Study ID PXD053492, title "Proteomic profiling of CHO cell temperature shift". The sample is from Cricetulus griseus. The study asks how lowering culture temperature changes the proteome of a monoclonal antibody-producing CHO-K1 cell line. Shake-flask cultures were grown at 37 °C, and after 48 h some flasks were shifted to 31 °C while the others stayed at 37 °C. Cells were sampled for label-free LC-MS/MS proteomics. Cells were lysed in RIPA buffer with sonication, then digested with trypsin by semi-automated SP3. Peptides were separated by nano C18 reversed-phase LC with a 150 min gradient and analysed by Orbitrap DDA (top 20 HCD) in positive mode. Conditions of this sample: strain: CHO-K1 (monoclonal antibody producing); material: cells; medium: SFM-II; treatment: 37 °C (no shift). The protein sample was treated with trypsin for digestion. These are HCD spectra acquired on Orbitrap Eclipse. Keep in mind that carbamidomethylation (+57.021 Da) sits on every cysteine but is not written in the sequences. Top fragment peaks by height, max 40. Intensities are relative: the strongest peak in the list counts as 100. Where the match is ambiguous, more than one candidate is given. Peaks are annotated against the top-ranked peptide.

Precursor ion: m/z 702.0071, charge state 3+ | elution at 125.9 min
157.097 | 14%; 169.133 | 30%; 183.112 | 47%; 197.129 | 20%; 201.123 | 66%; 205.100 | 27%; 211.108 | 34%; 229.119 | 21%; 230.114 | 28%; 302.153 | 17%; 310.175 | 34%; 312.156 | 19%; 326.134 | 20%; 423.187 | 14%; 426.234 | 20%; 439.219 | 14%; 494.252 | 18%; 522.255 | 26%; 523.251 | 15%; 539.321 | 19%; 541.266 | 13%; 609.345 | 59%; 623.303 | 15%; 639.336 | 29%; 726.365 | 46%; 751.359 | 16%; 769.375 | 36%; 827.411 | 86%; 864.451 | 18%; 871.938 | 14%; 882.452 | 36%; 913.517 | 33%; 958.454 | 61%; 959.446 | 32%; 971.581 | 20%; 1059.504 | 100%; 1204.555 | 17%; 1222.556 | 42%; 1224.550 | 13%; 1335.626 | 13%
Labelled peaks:
  310.175 y2
  439.219 y3
  639.336 y5
  726.365 y6
  827.411 y7
  958.454 y8
  1059.504 y9
  1222.556 y10
  1335.626 y11
  229.119 b2
  769.375 b7
  882.452 b8
  1204.555 y10-H2O
  871.938 y15-H2O++
  211.108 b2-H2O
  326.134 b3-H2O
  423.187 b4-H2O
  522.255 b5-H2O
  623.303 b6-H2O
  751.359 b7-H2O
  864.451 b8-H2O
  201.123 a2
  169.133 PV-CO internal
  197.129 PV internal
  230.114 TQ internal
  312.156 VDP internal
  426.234 PVTQ internal
  539.321 PVTQL internal
Suggested sequence: EVDPVTQLYTMTSSLEYK, near certain, 99%
Calculated monoisotopic mass: 2103.0082 Da
Precursor error: -4.1 ppm
Intensity explained: 74%
Backbone bonds with an ion: 10 of 17
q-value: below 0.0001
Residues the ladder does not order: E1-V2, D3-Q7, S14-L15, Y17-K18